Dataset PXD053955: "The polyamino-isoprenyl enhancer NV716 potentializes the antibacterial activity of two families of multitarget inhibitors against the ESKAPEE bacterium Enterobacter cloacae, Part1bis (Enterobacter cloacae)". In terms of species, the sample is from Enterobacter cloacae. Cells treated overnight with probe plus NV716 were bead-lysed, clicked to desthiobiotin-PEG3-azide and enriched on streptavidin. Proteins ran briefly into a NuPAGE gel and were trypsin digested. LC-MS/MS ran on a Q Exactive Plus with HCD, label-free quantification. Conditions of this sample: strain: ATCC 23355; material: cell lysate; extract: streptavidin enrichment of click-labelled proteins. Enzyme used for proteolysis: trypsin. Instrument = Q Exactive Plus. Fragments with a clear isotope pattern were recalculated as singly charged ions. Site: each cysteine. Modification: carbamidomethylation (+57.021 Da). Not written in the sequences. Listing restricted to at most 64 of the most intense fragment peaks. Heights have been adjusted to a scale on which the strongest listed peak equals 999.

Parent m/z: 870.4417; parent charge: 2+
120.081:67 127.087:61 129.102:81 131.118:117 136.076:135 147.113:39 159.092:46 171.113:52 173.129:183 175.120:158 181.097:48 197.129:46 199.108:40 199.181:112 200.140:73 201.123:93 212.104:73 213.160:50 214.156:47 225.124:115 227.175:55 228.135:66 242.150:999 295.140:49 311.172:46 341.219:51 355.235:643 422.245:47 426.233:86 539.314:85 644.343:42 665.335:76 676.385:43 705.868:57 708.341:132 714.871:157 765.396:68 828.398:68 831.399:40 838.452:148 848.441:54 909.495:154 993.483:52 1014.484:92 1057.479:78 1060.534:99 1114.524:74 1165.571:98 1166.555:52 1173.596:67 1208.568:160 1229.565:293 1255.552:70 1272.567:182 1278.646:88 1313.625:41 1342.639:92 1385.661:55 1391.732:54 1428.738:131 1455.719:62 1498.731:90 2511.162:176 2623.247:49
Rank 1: not identified